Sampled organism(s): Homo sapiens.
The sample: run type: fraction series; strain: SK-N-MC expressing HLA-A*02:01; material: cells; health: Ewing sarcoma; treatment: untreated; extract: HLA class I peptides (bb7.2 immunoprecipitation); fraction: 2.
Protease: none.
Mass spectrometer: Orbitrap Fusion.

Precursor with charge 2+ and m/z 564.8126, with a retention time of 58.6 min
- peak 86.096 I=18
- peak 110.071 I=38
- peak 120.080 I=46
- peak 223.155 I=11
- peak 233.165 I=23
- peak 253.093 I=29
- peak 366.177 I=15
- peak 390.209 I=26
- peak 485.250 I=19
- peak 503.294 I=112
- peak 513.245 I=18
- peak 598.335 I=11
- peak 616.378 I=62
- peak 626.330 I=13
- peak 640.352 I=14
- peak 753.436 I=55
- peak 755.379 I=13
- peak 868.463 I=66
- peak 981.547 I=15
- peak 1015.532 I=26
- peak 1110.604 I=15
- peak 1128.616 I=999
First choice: FLDHIGGTRL
Estimated probability: 95%
Also possible: IFLDHIGGTR, 5%
Formula: C51H81N15O14
Theoretical neutral mass: 1127.6087 Da
Precursor mass error: +1.7 ppm
Matched intensity: 92%
Backbone bonds with an ion: 5 of 9
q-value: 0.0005
Protein match: Protein yippee-like 5 (YPEL5, P62699)
Residues: 5-14
Protein's organism: Homo sapiens
Order not shown by the fragments: G6-L10
Peaks accounted for under the best match: {"503.29": "y5+", "616.38": "y6+", "753.44": "y7+", "868.46": "y8+", "981.55": "y9+", "513.25": "b4+", "626.33": "b5+", "233.17": "a2+", "485.25": "a4+", "598.34": "a5+", "1128.62": "precursor+", "366.18": "internal-LDH", "86.10": "immonium L/I", "110.07": "immonium H", "120.08": "immonium F"}